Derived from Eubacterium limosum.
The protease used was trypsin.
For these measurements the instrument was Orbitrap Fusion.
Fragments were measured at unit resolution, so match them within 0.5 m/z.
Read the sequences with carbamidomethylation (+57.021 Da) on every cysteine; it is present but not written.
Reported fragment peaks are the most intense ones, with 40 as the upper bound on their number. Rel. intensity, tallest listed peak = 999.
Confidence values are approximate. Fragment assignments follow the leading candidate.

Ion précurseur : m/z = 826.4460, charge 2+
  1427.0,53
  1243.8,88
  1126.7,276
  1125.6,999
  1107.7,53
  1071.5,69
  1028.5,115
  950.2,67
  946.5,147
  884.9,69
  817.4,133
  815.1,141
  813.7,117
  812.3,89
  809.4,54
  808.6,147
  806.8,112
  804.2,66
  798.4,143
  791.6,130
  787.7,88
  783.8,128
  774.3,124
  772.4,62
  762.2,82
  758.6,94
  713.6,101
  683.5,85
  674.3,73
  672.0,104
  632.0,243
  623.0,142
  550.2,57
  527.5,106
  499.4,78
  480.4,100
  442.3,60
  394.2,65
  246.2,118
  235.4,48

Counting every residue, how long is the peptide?
The peptide has 15 residues.

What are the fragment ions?
  246.2 y2 +VK
  480.4 y4 +AY
  808.6 y8
  1028.5 y10 +GY
  1125.6 y11 +P
  632.0 y12++ +H
  713.6 y13++ +Y
  527.5 b4
  1243.8 b12
  791.6 y8-NH3
  1107.7 y11-H2O
  499.4 a4
  817.4 precursor-H2O++
  809.4 y8 M+1
  1126.7 y11 M+1

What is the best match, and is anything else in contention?
LLYHPGYTGGIAYVK, probability 99%

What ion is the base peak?
The peak at m/z 1125.6 comes from y11, that is, the last 11 residues (PGYTGGIAYVK), charge 1+.

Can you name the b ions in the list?
b4 and b12.

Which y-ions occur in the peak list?
y2, y4, y8, y10, y11, y12 and y13.

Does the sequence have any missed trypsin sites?
No, none.